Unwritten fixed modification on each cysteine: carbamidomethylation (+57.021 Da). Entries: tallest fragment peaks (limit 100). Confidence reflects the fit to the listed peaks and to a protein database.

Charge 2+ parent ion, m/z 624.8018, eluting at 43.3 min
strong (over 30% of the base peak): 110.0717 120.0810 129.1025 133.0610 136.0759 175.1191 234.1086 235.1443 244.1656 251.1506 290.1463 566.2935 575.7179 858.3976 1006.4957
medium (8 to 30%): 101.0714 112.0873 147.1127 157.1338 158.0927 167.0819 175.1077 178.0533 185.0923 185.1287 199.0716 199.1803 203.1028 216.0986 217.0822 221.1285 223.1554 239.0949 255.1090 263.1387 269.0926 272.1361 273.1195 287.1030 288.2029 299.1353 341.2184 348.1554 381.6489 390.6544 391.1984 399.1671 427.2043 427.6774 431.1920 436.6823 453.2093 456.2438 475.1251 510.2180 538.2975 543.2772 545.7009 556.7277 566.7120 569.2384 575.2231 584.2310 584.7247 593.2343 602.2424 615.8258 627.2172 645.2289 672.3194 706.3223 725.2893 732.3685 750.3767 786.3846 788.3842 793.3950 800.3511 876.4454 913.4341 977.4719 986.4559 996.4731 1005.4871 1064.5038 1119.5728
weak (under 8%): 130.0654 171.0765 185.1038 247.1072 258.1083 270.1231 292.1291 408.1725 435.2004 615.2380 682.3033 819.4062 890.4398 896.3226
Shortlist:
  VYQWESPDPK	highly likely
Modifications: none
Precursor mass error: +5.4 ppm
Matched intensity: 22%
Bond coverage: 7 of 9
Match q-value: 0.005
Measured neutral mass: 1247.589 Da
Fragment annotation:
m/z 101.0714: Imm-Q
m/z 129.1025: y1-H2O
m/z 136.0759: Imm-Y
m/z 147.1127: y1
m/z 235.1443: a2
m/z 244.1656: y2
m/z 263.1387: b2
m/z 391.1984: b3
m/z 456.2438: y4
m/z 543.2772: y5
m/z 672.3194: y6
m/z 706.3223: b5
m/z 858.3976: y7
m/z 986.4559: y8

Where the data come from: Material from Sus scrofa domesticus was analysed. Recorded for this sample: material: cerebellar synaptosome AMPA receptor complexes; treatment: GluA4 nanobody (Nb74) pull-down. Digestion protease: trypsin. Spectra from Q Exactive Plus, fragmentation method HCD.